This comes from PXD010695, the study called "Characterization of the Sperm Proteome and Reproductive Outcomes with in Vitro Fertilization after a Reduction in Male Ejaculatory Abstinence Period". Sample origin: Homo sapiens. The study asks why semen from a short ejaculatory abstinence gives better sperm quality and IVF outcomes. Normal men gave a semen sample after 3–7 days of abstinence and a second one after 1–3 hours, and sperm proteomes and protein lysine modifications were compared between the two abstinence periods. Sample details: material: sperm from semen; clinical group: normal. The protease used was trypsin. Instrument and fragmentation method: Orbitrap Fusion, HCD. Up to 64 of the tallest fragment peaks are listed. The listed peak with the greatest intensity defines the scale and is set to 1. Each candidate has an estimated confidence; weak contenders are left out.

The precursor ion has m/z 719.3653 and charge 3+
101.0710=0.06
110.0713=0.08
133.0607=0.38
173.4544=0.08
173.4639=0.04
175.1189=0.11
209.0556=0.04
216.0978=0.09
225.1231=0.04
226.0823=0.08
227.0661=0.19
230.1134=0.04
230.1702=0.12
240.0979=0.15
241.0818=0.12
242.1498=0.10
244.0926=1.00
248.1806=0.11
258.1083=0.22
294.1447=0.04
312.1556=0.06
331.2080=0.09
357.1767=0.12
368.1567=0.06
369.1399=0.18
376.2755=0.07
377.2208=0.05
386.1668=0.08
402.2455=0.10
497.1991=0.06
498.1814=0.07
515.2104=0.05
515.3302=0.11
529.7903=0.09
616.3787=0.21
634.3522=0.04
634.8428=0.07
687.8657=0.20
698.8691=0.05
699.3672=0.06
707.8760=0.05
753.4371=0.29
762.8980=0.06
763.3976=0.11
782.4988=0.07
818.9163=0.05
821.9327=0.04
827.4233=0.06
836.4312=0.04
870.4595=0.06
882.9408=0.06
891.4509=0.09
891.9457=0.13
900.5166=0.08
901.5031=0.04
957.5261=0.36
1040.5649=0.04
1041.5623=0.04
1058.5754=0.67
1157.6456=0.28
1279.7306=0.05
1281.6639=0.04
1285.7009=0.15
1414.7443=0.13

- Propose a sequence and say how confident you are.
  DQIQEQEQVTGFHTLAGVR, probability 0.99

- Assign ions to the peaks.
  * 101.0710 = immonium Q
* 110.0713 = immonium H
* 175.1189 = y1
* 216.0978 = a2
* 226.0823 = b2-H2O
* 227.0661 = b2-NH3
* 230.1134 = internal-QE-CO
* 240.0979 = internal-QE-H2O
* 242.1498 = internal-QI
* 244.0926 = b2
* 258.1083 = internal-QE
* 331.2080 = y3
* 357.1767 = b3
* 368.1567 = internal-QEQ-H2O
* 377.2208 = y7^2
* 386.1668 = internal-QEQ
* 402.2455 = y4
* 515.2104 = internal-QEQE
* 515.3302 = y5
* 529.7903 = y10^2
* 616.3787 = y6
* 634.3522 = y12-H2O^2
* 634.8428 = y12-NH3^2
* 698.8691 = y13-H2O^2
* 699.3672 = y13-NH3^2
* 707.8760 = y13^2
* 753.4371 = y7
* 762.8980 = y14-H2O^2
* 763.3976 = y14-NH3^2
* 827.4233 = y15-H2O^2
* 836.4312 = y15^2
* 891.4509 = y16-H2O^2
* 891.9457 = y16-NH3^2
* 957.5261 = y9
* 1040.5649 = y10-H2O
* 1041.5623 = y10-H2O 13C
* 1058.5754 = y10
* 1157.6456 = y11
* 1285.7009 = y12
* 1414.7443 = y13

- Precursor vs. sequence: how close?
  From the calculated m/z, 719.3625, an error of +3.8 ppm follows.

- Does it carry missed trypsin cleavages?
  No.